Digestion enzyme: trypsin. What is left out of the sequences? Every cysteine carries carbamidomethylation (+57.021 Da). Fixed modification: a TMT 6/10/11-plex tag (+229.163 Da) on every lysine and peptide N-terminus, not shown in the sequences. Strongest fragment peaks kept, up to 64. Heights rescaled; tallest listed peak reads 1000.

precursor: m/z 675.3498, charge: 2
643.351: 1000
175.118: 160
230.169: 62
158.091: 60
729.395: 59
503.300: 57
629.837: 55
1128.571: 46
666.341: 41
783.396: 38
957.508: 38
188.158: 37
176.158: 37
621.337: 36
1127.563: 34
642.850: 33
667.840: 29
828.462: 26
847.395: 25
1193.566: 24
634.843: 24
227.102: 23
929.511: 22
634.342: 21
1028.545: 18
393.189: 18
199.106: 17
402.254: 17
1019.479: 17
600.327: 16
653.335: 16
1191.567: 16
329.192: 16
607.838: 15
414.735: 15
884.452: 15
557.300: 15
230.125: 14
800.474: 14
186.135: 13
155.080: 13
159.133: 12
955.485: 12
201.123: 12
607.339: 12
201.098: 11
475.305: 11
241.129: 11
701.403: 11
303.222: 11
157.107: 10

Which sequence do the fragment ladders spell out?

Given a precursor m/z of 675.3498 and a charge of 2+, the neutral mass equals 1348.685 Da.

Stepping through the y ions from the C-terminus, beginning from water plus a proton (19.018):
y1 175.118: +156.100 = R
y3 393.189: +218.071 = possibly A + M(+15.99), or M + S
y? 847.395: +454.206 = residues not identified by this step
y? 1019.479: +172.084 = possibly A + T
What remains between the final y ion and the whole peptide (MH+)? 330.21 = T with the terminal +229.16

b fragments, read from the N-terminus, starting with one proton (1.007):
b2 402.254: +401.247 = possibly A + T, after taking off the terminal +229.16
b3 503.300: +101.046 = T
b5 729.395: +226.095 = possibly E + P
b6 828.462: +99.067 = V
b7 957.508: +129.046 = E
b8 1028.545: +71.037 = A
End of the b ladder to MH+ - H2O: 303.14 = possibly M(+15.99) + R

The complement of y 1019.479 lies 71.03 from b 402.254: A
The complement of y 175.118 lies 147.04 from b 1028.545: M(+15.99)

That gives TAT<226.095>VEAM[Oxidation]R; these steps do not settle the rest.

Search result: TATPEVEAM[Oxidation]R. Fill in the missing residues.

PE accounts for the 226.095 gap (calc. 226.095).
The whole peptide comes to 1348.686 Da, against 1348.685 measured.

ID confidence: near certain, 99%
Peak labels:
mz,ion
157.107,y1-H2O
158.091,y1-NH3
175.118,y1
230.169,tag ion
303.222,a1
329.192,y3-CH4SO
393.189,y3
402.254,b2
475.305,a3
503.300,b3
557.300,y5-CH4SO
643.351,parent-CH4SO^2+
666.341,parent-H2O^2+
701.403,a5
729.395,b5
783.396,y7-CH4SO
800.474,a6
828.462,b6
847.395,y7
929.511,a7
955.485,y9-CH4SO
957.508,b7
1019.479,y9
1028.545,b8